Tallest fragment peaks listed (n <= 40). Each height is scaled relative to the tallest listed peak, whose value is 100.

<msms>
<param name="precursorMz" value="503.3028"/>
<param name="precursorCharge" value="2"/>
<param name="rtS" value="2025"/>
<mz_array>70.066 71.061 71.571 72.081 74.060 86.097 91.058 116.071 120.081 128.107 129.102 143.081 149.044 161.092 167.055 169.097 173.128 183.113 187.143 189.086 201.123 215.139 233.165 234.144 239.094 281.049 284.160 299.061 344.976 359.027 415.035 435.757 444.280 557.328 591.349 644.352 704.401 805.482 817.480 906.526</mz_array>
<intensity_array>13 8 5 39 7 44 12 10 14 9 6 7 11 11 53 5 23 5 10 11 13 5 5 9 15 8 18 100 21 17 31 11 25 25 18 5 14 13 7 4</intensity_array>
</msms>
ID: VTTIFPISK
Probability: 0.99
Monoisotopic mass: 1004.5906 Da; Intensity explained: 38%; Bond coverage: 5 of 8; Source protein: Inositol 1,4,5-trisphosphate-gated calcium channel ITPR1 (ITPR1, Q14643); Position in protein: 901-909; Order taken from the database: T3-I4, P6-I7, S8-K9
Peak identities: 70.066 = imm P, 72.081 = imm V, 74.060 = imm T, 86.097 = imm L/I, 120.081 = imm F, 129.102 = y1-H2O, 173.128 = a2, 183.113 = b2-H2O, 201.123 = b2, 234.144 = y2, 284.160 = b3-H2O, 444.280 = y4, 591.349 = y5, 805.482 = y7, 906.526 = y8

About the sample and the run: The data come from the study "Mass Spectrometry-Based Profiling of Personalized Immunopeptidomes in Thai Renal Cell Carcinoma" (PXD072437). This sample is of Homo sapiens origin. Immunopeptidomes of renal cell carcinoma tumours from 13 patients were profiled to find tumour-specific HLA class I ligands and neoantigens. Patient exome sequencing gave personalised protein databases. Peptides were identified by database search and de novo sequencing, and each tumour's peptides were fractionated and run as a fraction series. The sample: material: kidney tumour tissue; clinical group: renal cell carcinoma; extract: HLA class I immunopeptides (W6/32 immunoprecipitation); fraction: 4. Note that the peptides were measured with no protease digestion. The data come from Q Exactive HF.